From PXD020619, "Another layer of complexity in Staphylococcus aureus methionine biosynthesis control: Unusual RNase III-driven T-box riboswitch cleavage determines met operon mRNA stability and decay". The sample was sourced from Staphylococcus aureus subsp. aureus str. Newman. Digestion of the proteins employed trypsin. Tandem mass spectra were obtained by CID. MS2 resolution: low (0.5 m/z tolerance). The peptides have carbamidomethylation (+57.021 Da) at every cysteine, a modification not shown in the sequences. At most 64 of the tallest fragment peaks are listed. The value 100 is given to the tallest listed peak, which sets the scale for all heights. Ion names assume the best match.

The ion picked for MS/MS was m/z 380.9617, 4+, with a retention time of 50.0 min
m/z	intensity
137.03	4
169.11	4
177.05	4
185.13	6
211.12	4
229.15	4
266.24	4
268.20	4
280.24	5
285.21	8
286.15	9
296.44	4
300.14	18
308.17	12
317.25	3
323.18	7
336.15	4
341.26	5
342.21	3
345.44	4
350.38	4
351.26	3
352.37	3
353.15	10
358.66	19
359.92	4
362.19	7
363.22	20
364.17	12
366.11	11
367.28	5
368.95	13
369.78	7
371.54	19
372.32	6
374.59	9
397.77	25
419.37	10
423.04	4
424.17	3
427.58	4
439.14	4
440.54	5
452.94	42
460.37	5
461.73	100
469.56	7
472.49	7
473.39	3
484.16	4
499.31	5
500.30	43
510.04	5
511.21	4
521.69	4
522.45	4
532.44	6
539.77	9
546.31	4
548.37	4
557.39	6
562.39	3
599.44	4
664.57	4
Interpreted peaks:
- y1 +R(+10.01), 185.13
- y6^2+, 397.77
- y7^2+ +Q, 461.73
- y7^3+, 308.17
- y9^2+ +GV, 539.77
- b2 +R(+10.01)I, 280.24
- b4 +YG, 500.30
- b5 +V, 599.44
- b5^2+, 300.14
Sequences that fit:
- R(+10.01)IYGVQFHPEVR(+10.01)	0.99
Calculated monoisotopic mass: 1519.8163 Da
Error: +0.9 ppm
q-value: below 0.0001
Source protein: GMP synthase [glutamine-hydrolyzing] (guaA, A6QE71)
Measured neutral mass: 1519.818 Da
Residues whose order the peaks leave open: R1-I2, F7-V11